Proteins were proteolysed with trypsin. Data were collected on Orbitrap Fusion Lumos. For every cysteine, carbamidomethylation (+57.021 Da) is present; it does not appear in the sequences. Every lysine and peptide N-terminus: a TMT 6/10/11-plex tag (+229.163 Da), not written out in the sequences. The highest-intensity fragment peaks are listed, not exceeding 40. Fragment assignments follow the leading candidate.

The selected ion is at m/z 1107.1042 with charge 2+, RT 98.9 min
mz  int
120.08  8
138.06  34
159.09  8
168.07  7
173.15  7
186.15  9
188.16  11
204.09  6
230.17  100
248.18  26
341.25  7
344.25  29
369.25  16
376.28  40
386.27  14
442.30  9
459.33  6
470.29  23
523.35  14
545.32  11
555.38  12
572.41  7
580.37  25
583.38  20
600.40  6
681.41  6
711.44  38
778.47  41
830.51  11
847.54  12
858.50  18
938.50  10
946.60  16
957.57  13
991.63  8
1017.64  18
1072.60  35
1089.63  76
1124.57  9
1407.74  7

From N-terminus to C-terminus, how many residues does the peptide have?
The peptide is 14 residues long.

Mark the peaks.
m/z 120.08: imm(F)
m/z 159.09: imm(W)
m/z 230.17: tag ion
m/z 376.28: y1
m/z 386.27: b1
m/z 459.33: a2
m/z 470.29: b2-NH3
m/z 523.35: y2
m/z 545.32: b7++
m/z 572.41: a3
m/z 580.37: y3
m/z 583.38: b3-NH3
m/z 600.40: b3
m/z 681.41: y4
m/z 711.44: b4-NH3
m/z 778.47: y5
m/z 858.50: b5-NH3
m/z 938.50: y6
m/z 957.57: b6-NH3
m/z 1072.60: b7-NH3
m/z 1089.63: b7
m/z 1124.57: y7

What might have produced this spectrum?
RTIQFVDWCPTGFK [99%]

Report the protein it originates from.
Tubulin alpha-1A chain (Tuba1a, P68369), residues 339 to 352; it is shared, with other genes numbering 4.

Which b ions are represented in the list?
b1, b3 and b7.

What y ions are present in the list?
y1, y2, y3, y4, y5, y6 and y7.